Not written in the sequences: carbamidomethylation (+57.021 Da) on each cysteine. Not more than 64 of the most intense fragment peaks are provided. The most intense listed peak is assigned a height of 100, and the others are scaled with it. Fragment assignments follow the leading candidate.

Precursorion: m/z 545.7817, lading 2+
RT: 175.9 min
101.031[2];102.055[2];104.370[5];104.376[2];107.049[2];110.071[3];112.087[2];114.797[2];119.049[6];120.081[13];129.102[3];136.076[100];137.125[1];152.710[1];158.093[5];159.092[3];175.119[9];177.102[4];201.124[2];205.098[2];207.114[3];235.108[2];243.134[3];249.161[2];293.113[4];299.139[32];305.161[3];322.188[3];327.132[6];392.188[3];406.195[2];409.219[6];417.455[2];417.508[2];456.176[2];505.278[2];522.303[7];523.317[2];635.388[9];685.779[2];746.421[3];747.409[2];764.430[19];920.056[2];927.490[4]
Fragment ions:
102.055	imm(E)
112.087	imm(R-NH3)
120.081	imm(F)
136.076	imm(Y)
158.093	y1-NH3+
175.119	y1+
201.124	int(LS)
207.114	int(SF-CO)
235.108	int(SF)
243.134	int(EL)
293.113	int(YE)
299.139	a2+
305.161	y2-NH3+
322.188	y2+
327.132	b2+
392.188	y3-NH3+
406.195	int(YEL)
409.219	y3+
456.176	b3+
505.278	y4-NH3+
522.303	y4+
635.388	y5+
746.421	y6-H2O+
747.409	y6-NH3+
764.430	y6+
927.490	y7+
Proposed sequence: YYELLSFR (confidence 99%)
Elemental formula: C53H75N11O14
Calculated monoisotopic mass: 1089.5495 Da
Intensity explained: 84%
Bonds covered: 7 of 7
From protein: Tyrosine--tRNA ligase (tyrS, Q7WFD0)
Protein positions: 271-278
Species: Bordetella bronchiseptica
Observed mass: 1089.549 Da
Stretches of unproven order: none

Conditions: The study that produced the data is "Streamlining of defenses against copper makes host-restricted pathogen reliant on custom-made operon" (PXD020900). Derived from Bordetella bronchiseptica. Sample details: material: cells; medium: Stainer-Scholte medium. Digestion was done with trypsin. Tandem mass spectra were obtained on Q Exactive.